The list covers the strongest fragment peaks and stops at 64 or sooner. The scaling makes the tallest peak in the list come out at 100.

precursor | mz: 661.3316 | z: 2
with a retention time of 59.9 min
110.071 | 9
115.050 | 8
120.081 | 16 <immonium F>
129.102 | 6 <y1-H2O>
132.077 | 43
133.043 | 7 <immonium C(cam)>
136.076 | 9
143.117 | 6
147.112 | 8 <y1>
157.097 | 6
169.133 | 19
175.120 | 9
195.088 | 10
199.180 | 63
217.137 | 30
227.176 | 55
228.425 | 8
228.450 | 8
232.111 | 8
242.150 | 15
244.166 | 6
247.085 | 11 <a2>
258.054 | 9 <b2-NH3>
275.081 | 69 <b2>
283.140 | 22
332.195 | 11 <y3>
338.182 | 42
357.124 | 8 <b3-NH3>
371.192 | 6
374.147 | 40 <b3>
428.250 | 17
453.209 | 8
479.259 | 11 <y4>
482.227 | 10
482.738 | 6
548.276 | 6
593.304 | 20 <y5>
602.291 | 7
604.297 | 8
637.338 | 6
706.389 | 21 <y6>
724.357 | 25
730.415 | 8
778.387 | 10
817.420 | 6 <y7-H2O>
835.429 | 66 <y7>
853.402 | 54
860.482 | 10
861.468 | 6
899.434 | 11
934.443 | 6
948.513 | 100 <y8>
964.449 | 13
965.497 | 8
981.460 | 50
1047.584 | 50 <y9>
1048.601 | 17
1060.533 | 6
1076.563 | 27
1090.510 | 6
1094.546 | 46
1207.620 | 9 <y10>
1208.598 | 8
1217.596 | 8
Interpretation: NC[+57.0215]VIELNFGQK
Conf.: 0.99
Modifications: carbamidomethylation on C2
Formula: C57H92N16O18S
Precursor error: -0.7 ppm
Matched intensity: 38%
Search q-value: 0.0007
Source protein: Heterogeneous nuclear ribonucleoprotein U-like protein 2 (Hnrnpul2, A6HZV0)
Location: 418-428
Neutral mass: 1320.649 Da

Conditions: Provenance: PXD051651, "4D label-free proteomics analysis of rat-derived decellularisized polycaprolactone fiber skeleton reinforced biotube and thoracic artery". Taxonomy: Rattus norvegicus. Protease used: trypsin. The instrument was Orbitrap Fusion, and the fragmentation method was HCD.